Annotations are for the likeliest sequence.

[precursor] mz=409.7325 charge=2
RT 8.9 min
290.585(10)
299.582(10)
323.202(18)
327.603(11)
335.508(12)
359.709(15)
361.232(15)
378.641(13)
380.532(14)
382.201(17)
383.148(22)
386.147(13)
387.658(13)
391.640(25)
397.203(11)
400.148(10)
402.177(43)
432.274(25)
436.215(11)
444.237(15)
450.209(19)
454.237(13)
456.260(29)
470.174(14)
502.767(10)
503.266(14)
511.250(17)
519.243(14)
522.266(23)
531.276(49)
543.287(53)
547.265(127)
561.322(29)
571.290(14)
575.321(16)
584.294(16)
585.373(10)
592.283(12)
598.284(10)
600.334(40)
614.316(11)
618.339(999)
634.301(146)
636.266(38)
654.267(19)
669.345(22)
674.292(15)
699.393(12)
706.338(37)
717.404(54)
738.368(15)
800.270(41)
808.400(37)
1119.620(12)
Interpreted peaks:
  432.274 y4
  561.322 y5
  600.334 y6-H2O
  618.339 y6
  699.393 y7-H2O
  717.404 y7
Top hit: TVGEAITK [95%]
PTMs: none
Elemental formula: C35H63N9O13
Cleavages seen: 4 of 7
Source protein: Integral membrane protein (PDIGIT_LOCUS3211, A0A9W4U5E6)
Residues: 30-37
Precursor neutral mass: 817.450 Da
Stretches of unproven order: A5-K8

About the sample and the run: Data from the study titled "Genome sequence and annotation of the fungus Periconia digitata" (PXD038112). organism=Periconia digitata. Experimental condition: strain: Y3 (CNCM I-4278); material: mycelium. Enzymatic digestion was performed using trypsin. MS instrument: timsTOF Pro.